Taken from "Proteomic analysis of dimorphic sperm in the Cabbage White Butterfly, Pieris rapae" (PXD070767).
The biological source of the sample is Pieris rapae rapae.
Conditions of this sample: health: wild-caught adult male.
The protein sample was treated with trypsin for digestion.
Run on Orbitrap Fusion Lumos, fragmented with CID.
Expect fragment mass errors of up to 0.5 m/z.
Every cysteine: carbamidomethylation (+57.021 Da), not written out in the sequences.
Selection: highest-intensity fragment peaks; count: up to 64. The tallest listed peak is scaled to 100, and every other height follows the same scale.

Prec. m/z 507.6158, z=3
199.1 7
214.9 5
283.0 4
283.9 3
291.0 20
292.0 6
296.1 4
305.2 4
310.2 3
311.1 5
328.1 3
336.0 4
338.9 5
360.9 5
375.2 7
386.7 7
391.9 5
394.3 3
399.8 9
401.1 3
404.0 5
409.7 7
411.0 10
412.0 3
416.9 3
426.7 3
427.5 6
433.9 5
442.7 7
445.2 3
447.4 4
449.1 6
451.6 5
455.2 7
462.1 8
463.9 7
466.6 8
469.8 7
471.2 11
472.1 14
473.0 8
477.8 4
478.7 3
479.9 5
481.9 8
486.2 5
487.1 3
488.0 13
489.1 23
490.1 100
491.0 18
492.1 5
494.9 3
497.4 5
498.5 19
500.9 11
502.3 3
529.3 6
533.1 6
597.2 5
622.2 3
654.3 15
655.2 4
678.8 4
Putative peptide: DVIEPFAGAIFTIK (confidence 95%)
Modified residues: none | Calculated mass: 1519.8286 Da | Explained intensity: 9% | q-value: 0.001 | Observed mass: 1519.826 Da
Annotation:
b_3	328.1
y_8++	411.0
b_10-H2O++	498.5
y_12++	654.3